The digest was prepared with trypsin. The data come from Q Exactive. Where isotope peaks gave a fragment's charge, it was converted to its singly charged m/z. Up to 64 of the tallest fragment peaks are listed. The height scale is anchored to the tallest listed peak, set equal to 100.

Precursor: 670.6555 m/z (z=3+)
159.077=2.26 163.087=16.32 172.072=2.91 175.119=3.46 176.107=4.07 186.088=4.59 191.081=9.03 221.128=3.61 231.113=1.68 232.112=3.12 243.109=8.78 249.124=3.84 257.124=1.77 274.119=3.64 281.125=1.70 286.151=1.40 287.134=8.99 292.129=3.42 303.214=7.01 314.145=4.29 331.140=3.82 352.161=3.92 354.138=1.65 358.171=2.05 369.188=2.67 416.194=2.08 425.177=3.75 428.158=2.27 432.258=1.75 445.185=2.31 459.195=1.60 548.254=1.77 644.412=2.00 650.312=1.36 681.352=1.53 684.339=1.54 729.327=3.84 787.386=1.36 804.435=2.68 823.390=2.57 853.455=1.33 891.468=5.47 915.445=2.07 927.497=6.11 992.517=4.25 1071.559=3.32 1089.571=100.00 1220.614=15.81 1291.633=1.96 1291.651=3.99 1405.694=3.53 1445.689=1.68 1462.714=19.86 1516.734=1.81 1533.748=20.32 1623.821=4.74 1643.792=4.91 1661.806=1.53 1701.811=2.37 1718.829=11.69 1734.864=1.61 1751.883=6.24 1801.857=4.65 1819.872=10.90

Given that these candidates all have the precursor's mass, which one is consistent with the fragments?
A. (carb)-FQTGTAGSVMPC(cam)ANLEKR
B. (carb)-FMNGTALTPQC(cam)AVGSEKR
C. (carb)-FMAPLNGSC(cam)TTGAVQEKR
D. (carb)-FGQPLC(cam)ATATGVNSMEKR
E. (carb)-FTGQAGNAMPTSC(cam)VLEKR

Answer: E, (carb)-FTGQAGNAMPTSC(cam)VLEKR. Number of matched b and y ions: 6 for A, 5 for B, 5 for C, 5 for D and 18 for E.

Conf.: 0.85
Fragment annotation: 175.119 [y1], 303.214 [y2], 432.258 [y3], 644.412 [y5], 804.435 [y6], 891.468 [y7], 992.517 [y8], 1089.571 [y9], 1220.614 [y10], 1291.651 [y11], 1405.694 [y12], 1462.714 [y13], 1533.748 [y14], 1661.806 [y15], 1718.829 [y16], 1819.872 [y17], 191.081 [b1], 292.129 [b2], 1071.559 [y9-H2O], 1445.689 [y13-NH3], 1516.734 [y14-NH3], 1643.792 [y15-H2O], 1701.811 [y16-NH3], 1801.857 [y17-H2O], 274.119 [b2-H2O], 331.140 [b3-H2O], 459.195 [b4-H2O], 163.087 [a1], 159.077 [internal TG], 172.072 [internal GN], 186.088 [internal GQ], 243.109 [internal AGN], 257.124 [internal GQA], 287.134 [internal TGQ], 314.145 [internal GQAG], 358.171 [internal TGQA]